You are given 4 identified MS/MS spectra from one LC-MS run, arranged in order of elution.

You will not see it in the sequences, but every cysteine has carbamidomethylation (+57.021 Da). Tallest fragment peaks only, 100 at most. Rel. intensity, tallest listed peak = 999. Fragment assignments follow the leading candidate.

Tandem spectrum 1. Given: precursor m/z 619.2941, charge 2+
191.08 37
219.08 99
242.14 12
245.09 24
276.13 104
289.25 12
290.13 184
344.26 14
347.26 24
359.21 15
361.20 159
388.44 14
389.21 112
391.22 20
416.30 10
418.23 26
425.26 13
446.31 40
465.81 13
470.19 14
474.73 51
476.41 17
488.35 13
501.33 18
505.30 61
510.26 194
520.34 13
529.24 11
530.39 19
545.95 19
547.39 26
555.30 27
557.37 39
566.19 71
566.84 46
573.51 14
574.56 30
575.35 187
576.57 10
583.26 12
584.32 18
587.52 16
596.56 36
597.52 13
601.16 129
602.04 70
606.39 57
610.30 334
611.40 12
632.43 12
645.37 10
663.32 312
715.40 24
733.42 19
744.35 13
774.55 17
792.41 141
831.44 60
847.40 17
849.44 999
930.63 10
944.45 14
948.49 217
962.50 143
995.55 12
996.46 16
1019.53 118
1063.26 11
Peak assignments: 276.13 y2, 505.30 y4, 606.39 y5, 663.32 y6, 792.41 y7, 849.44 y8, 948.49 y9, 474.73 y9(2+), 1019.53 y10, 510.26 y10(2+), 219.08 b2, 290.13 b3, 389.21 b4, 446.31 b5, 575.35 b6, 962.50 b10, 831.44 y8-H2O, 557.37 b6-H2O, 715.40 b8-H2O, 191.08 a2, 361.20 a4, 418.23 a5, 547.39 a6, 610.30 p-H2O(2+)
Candidate sequences:
- FAAVGEGTNDTR: almost certain

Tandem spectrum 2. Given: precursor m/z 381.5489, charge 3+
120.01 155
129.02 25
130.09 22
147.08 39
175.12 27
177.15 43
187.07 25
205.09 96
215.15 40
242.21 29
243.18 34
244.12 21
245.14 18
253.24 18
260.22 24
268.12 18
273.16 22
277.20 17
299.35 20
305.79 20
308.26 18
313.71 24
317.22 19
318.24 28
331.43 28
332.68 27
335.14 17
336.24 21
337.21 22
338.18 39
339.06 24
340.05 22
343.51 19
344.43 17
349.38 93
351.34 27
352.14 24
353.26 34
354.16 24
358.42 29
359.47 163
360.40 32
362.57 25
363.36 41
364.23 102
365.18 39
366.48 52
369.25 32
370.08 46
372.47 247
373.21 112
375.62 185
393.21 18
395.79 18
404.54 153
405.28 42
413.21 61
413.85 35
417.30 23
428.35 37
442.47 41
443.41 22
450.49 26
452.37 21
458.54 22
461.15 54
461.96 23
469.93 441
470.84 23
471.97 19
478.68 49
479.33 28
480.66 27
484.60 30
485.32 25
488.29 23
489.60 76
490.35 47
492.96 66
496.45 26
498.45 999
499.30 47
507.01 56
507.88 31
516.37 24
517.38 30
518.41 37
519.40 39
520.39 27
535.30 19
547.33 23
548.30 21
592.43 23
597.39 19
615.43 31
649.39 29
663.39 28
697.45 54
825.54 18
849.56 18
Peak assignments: 147.08 y1, 260.22 y2, 359.47 y3, 496.45 y4, 697.45 y6, 349.38 y6(2+), 825.54 y7, 469.93 y8(2+), 498.45 y9(2+), 205.09 b2, 318.24 b3, 404.54 y7-H2O(2+), 375.62 p-H2O(3+), 120.01 imm. F, 360.40 y3 iso1
Candidate sequences:
- FGLQSNHVIK: almost certain

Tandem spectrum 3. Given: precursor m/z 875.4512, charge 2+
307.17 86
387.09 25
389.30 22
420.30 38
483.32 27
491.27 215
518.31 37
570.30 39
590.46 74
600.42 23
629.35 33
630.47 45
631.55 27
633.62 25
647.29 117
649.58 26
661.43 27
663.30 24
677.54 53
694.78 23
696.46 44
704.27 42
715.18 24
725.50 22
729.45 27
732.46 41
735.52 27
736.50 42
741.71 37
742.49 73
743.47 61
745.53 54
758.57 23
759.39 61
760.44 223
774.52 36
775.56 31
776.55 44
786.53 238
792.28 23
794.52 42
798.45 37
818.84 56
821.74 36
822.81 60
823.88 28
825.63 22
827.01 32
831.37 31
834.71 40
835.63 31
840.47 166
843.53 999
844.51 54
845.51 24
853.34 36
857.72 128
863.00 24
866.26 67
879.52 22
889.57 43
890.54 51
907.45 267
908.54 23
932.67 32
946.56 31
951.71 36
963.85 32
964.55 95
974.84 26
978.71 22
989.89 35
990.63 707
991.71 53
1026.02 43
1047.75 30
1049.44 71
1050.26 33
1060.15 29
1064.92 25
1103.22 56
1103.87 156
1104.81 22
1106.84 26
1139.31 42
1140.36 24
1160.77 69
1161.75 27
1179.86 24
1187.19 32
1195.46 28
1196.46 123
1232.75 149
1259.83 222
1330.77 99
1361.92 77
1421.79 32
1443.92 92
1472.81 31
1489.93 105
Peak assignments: 307.17 y2, 420.30 y3, 491.27 y4, 590.46 y5, 786.53 y7, 843.53 y8, 990.63 y9, 1103.87 y10, 1232.75 y11, 1361.92 y12, 1489.93 y13, 389.30 b3, 518.31 b4, 647.29 b5, 760.44 b6, 907.45 b7, 964.55 b8, 1160.77 b10, 1259.83 b11, 1330.77 b12, 1443.92 b13, 1472.81 y13-NH3, 629.35 b5-H2O, 630.47 b5-NH3, 742.49 b6-H2O, 889.57 b7-H2O, 890.54 b7-NH3, 946.56 b8-H2O, 732.46 a6, 844.51 y8 iso1, 908.54 b7 iso1, 991.71 y9 iso1, 1104.81 y10 iso1, 1161.75 b10 iso1
Candidate sequences:
- LM[+15.9949]QEEIFGPVVAICK: almost certain

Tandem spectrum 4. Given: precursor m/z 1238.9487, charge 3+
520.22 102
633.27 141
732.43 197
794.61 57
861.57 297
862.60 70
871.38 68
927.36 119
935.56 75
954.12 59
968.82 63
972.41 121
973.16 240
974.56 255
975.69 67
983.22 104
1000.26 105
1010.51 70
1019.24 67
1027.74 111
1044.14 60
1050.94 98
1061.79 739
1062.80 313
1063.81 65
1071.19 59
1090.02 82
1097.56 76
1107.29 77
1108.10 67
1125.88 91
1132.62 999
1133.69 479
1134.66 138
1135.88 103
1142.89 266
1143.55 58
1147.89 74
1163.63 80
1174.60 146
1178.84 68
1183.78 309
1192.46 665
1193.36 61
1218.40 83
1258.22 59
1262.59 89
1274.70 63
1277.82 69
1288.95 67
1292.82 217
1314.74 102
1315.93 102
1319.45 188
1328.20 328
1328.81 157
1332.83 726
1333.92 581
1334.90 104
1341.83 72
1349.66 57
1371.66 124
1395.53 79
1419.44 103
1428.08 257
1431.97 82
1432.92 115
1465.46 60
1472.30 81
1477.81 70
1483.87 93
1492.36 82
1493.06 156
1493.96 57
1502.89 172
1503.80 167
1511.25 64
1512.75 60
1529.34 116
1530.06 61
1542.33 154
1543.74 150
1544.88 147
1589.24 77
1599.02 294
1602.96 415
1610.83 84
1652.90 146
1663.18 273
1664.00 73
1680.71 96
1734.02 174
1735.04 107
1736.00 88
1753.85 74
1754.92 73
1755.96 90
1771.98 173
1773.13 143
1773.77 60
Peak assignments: 520.22 y4, 633.27 y5, 732.43 y6, 861.57 y7, 974.56 y8, 1061.79 y9, 1132.62 y10, 1332.83 y12, 1431.97 y13, 1502.89 y14, 1734.02 y16, 1680.71 y33(2+), 1543.74 b15, 1771.98 b18, 1107.29 b22(2+), 1142.89 b23(2+), 1192.46 b24(2+), 1371.66 b28(2+), 1428.08 b29(2+), 1492.36 b30(2+), 1314.74 y12-H2O, 1277.82 b13-H2O, 1663.18 b33(2+) or y15, 862.60 y7 iso1, 975.69 y8 iso1, 1062.80 y9 iso1, 1133.69 y10 iso1, 1333.92 y12 iso1, 1503.80 y14 iso1, 1544.88 b15 iso1, 1735.04 y16 iso1, 1773.13 b18 iso1
Candidate sequences:
- EILGVFNPGSHGSTFGGNPLACAVSIASLEVLEDEK: highly likely

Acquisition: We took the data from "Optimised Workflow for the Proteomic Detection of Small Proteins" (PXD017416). Derived from Bacillus subtilis subsp. subtilis str. 168. The sample: strain: 168 trp+; material: cells; extract: trypsin digest; method: LTQ Orbitrap Elite, CID. Proteolysis: trypsin. The data were collected using CID fragmentation. MS2 resolution: low (0.5 m/z tolerance).